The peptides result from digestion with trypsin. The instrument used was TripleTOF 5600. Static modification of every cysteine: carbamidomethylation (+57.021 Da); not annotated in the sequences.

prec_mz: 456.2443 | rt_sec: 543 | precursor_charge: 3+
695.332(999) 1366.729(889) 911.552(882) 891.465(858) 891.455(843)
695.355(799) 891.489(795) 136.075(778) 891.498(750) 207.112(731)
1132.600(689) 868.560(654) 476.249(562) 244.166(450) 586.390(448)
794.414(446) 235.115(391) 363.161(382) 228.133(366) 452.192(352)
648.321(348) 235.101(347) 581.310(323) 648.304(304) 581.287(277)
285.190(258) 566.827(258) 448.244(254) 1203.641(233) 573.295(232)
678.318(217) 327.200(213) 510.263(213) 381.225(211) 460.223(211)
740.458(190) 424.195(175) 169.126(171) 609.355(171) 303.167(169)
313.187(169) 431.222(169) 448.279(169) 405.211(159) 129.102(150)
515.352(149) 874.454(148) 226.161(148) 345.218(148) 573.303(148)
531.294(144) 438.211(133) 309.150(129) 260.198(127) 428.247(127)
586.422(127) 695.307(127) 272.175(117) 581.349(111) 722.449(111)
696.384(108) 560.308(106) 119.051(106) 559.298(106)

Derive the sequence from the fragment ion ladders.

The precursor's neutral mass is 1365.711 Da, given m/z 456.2443 and charge 3+.

The y ions, taken from the C-terminus, build up from water plus a proton (19.018):
y2 244.166: +225.148 = possibly K + P
y3 381.225: +137.059 = H
y4 510.263: +129.038 = E
y5 581.310: +71.047 = A
y6 695.355: +114.045 = N
y7 794.414: +99.059 = V
y8 891.465: +97.051 = P
y? 1132.600: +241.135 = possibly L/I + Q
y? 1203.641: +71.041 = A
Between the last y ion and the whole peptide (MH+): 163.08 = Y

b ladder, starting at 1.007 for a proton, read from the N-terminus:
b? 363.161: +362.154 = a gap of unknown composition
b? 476.249: +113.088 = L/I
b? 573.303: +97.054 = P

The complement of y 1132.600 lies 128.04 from b 363.161: a gap of unknown composition

Reading, N- to C-terminus: YA<128.04>LPVNAEH<225.148> (unresolved stretches are given as masses). L = Leu or Ile.

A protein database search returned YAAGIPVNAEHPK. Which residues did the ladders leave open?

128.04 = AG (calculated 128.059)
225.148 = PK (calculated 225.148)
The peptide's calculated mass is 1365.704 Da.

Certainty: near certain
Marked peaks: 129.10 [y1-H2O] | 136.08 [imm(Y)] | 207.11 [a2] | 244.17 [y2] | 313.19 [AAGI internal] | 363.16 [b4] | 381.23 [y3] | 476.25 [b5] | 510.26 [y4] | 531.29 [y10^2] | 573.30 [b6] | 581.31 [y5] | 648.30 [PVNAEH internal] | 678.32 [y6-NH3] | 695.36 [y6] | 794.41 [y7] | 874.45 [y8-NH3] | 891.47 [y8] | 1132.60 [y11] | 1203.64 [y12]